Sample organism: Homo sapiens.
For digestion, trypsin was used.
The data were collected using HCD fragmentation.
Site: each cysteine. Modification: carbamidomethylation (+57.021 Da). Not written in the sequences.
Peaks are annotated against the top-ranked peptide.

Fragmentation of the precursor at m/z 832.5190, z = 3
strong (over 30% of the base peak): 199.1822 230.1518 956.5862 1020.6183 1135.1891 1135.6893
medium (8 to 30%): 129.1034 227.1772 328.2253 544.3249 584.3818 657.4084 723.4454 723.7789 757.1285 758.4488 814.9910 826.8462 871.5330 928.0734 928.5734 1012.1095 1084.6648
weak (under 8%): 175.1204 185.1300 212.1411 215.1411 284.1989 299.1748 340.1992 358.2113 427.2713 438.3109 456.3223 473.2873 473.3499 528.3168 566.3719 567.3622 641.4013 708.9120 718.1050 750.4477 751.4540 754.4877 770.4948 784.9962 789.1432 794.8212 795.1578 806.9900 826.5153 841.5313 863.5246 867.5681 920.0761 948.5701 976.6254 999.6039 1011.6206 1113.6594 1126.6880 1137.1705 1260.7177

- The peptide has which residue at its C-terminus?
  Arginine (R).

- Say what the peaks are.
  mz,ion
175.12,y1
473.29,y5
544.32,y6
657.41,y7
770.49,y8
841.53,y9
928.57,y10
999.60,y11
1260.72,y13
708.91,y14^2
758.45,y15^2
814.99,y16^2
871.53,y17^2
928.07,y18^2
956.59,y19^2
1020.62,y20^2
1084.66,y21^2
723.45,y21^3
1135.19,y22^2
757.13,y22^3
794.82,y23^3
227.18,b2
328.23,b3
456.32,b4
584.38,b5
641.40,b6
754.49,b7
867.57,b8
863.52,b16^2
920.08,b17^2
1012.11,y20-NH3^2
438.31,b4-H2O
566.37,b5-H2O
199.18,a2
826.52,prec-H2O^3
826.85,prec-NH3^3
185.13,internal AL
212.14,internal TK-H2O
215.14,internal IT
230.15,internal TK
284.20,internal GIL
299.17,internal QGI
340.20,internal TKQ-H2O
358.21,internal TKQ
427.27,internal KQGI
723.78,y21^3 13C
795.16,y23^3 13C
1135.69,y22^2 13C

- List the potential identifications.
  {"LITKQGILLVRFNASALLAGLGAR": 0.99}